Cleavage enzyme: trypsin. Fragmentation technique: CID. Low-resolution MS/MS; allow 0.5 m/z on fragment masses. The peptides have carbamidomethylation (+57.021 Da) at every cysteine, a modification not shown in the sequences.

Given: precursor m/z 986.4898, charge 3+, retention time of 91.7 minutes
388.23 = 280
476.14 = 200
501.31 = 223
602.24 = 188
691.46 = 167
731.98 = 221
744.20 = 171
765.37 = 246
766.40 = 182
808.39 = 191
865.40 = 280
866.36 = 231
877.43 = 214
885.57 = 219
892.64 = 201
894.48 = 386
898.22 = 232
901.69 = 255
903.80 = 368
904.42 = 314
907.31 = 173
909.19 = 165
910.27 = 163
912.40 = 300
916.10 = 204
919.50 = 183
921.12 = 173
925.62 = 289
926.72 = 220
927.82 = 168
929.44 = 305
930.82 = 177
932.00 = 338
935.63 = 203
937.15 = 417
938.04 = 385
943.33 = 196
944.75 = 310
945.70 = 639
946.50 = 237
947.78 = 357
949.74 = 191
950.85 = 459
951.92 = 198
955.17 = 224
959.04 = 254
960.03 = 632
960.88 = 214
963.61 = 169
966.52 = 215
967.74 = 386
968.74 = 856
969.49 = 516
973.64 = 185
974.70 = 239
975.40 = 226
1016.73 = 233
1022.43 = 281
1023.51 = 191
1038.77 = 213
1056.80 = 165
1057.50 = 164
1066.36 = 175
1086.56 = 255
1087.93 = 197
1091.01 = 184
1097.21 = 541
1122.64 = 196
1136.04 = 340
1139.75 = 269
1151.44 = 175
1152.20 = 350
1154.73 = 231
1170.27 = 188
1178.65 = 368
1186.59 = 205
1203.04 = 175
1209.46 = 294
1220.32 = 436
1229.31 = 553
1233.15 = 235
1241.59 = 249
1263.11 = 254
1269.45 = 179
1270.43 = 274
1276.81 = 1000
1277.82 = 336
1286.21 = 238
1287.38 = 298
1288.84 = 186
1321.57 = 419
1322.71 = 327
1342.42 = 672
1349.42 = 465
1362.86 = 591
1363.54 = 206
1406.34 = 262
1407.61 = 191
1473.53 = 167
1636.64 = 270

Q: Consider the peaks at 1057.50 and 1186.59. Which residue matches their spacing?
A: The gap is 129.09, which matches glutamate (E), residue mass 129.04.

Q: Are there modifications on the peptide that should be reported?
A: No, none to report.

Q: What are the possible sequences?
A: IFNTPNVAAEETWYGIEQEYTLLQK (almost certain)

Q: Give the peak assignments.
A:
y3: 388.23
b4: 476.14
y4: 501.31
y5: 602.24
y6: 765.37
y7-NH3 or y14-H2O²⁺: 877.43
y7: 894.48
b16²⁺: 903.80
y15²⁺: 950.85
b17²⁺: 968.74
y8: 1022.43
y8 13C: 1023.51
b10: 1057.50
y18²⁺: 1086.56
b19²⁺: 1097.21
y19²⁺: 1136.04
y9: 1151.44
b20²⁺: 1178.65
b11: 1186.59
b21-H2O²⁺: 1220.32
b21²⁺: 1229.31
y21²⁺: 1241.59
b22-H2O²⁺: 1276.81
y11: 1321.57
y11 13C: 1322.71
b23²⁺: 1342.42
y23²⁺: 1349.42
b24²⁺: 1406.34
b13: 1473.53
b14: 1636.64

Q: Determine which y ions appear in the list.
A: y3, y4, y5, y6, y7, y8, y9, y11, y15, y18, y19, y21 and y23.

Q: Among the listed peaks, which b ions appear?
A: b4, b10, b11, b13, b14, b16, b17, b19, b20, b21, b23 and b24.

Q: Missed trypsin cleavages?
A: Count: 0.